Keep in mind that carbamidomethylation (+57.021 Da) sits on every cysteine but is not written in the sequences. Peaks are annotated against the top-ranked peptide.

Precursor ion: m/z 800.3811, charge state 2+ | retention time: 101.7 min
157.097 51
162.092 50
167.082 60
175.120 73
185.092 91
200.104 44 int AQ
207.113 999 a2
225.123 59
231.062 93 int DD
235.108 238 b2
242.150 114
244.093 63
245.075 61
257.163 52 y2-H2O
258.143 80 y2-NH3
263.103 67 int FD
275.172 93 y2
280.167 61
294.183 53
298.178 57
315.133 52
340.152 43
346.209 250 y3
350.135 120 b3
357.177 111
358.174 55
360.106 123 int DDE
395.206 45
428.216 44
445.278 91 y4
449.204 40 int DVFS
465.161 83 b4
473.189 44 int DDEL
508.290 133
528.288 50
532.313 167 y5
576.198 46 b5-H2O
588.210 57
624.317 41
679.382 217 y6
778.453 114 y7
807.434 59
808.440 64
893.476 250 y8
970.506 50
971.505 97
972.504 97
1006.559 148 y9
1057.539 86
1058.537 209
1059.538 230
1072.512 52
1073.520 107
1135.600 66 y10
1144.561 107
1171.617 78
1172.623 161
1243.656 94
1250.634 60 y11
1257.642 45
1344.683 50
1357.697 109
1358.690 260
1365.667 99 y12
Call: SFDDELDVFSVAQK
Match probability: 0.99
Close rivals: -
Molecular formula: C71H106N16O26
Mass error: +0.8 ppm
Explained intensity: 51%
Protein: Cysteine proteinase (A0A8R2C5E0)
Likely interfering peptide: LQDALSYAIDIGYR, charge 2, m/z 799.42; its peaks: y1 175.120, b2 242.150, b3 357.177, y3 395.206, b4 428.216, y4 508.290, y7 807.434, y8 970.506, y9 1057.539

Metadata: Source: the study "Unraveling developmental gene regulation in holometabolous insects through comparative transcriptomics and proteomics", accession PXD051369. This sample is of Bombyx mori origin. Conditions of this sample: material: whole animal; time: pupa, day 3 post-pupation; stage: pupa. Enzymatic digestion was performed using trypsin. The instrument in this experiment was Orbitrap Exploris 480; ions were fragmented by HCD.